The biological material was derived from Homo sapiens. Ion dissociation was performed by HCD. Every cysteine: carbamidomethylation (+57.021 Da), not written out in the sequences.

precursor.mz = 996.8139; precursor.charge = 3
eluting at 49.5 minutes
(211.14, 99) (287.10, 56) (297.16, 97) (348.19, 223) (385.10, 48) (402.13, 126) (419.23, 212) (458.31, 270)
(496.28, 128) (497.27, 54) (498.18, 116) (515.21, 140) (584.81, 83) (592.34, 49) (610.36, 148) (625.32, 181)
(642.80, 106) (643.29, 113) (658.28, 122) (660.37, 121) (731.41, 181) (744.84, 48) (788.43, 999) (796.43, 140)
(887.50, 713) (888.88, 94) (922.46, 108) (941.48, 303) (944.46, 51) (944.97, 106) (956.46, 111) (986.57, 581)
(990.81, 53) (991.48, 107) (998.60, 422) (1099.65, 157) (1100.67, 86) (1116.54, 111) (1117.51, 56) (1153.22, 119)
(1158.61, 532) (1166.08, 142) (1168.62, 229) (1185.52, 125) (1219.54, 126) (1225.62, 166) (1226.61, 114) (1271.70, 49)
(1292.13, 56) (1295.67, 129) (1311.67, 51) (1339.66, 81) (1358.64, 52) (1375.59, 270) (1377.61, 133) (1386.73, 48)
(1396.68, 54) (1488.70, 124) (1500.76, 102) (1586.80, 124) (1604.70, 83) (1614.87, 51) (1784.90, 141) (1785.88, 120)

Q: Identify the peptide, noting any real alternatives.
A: LPAQSIWCCCVLDNGDIVVGASDGIIR (near certain)

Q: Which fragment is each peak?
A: {"211.14": "b2", "287.10": "DNG internal", "297.16": "PAQ internal", "402.13": "DNGD internal", "458.31": "y4", "497.27": "b5", "592.34": "b6-H2O", "610.36": "b6", "660.37": "y6", "731.41": "y7", "788.43": "y8", "796.43": "b7", "887.50": "y9", "956.46": "b8", "986.57": "y10", "990.81": "precursor-H2O+++", "1099.65": "y11", "1271.70": "y13", "1375.59": "b11", "1488.70": "b12", "1500.76": "y15"}

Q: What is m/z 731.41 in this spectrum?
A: Ion y7 is the peak at m/z 731.41: the last 7 residues (ASDGIIR), charge 1+.

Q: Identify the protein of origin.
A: Phospholipase A-2-activating protein (PLAA, Q9Y263), residues 269 to 295.

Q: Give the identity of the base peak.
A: The m/z 788.43 peak is y8, meaning the last 8 residues (GASDGIIR), charge 1+.

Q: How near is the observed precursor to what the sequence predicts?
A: Calc. m/z 996.8174, error -3.5 ppm.